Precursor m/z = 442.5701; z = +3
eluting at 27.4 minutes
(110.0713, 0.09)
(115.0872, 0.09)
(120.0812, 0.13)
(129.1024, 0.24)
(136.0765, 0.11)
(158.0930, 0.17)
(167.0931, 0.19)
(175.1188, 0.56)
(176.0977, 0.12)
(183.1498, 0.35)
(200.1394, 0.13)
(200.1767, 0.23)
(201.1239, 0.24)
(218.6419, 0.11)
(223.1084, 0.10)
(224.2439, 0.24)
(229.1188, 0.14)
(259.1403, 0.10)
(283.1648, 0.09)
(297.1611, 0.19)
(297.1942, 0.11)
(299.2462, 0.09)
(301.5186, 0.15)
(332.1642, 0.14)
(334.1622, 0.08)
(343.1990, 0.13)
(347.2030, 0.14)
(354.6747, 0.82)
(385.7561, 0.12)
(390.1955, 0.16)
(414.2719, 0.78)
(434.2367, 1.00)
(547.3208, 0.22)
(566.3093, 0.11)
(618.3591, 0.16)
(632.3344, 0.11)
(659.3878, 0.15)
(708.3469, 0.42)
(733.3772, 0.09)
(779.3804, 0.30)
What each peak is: y1 at 175.1188 | y3 at 347.2030 | y4 at 434.2367 | y5 at 547.3208 | y6 at 618.3591 | y7 at 733.3772 | y10++ at 566.3093 | b2++ at 176.0977 | b4++ at 297.1611 | b5 at 708.3469 | b5++ at 354.6747 | b6 at 779.3804 | b6++ at 390.1955 | y1-NH3 at 158.0930 | y2-NH3 at 259.1403 | b2-NH3 at 334.1622 | a1 at 167.0931 | int(IS) at 201.1239 | int(AISA) at 343.1990 | immonium H at 110.0713
Hits:
* (cam)-HRLEDAISATR (confidence 0.85)
Formula: C54H92N20O19 | Theoretical neutral mass: 1324.6848 Da | Error: +2.8 ppm | Bonds covered: 8 of 10 | Protein match: Chaperonin GroEL (groL, A0ABY6IDB0) | Protein positions: 394-404 | Taxon: Streptomyces peucetius | Measured neutral mass: 1324.688 Da

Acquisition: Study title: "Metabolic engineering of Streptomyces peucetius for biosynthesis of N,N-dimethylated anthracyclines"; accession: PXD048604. The sample was obtained from Streptomyces peucetius subsp. caesius. Protein cleavage by trypsin. MS instrument: Q Exactive HF | fragmentation: HCD.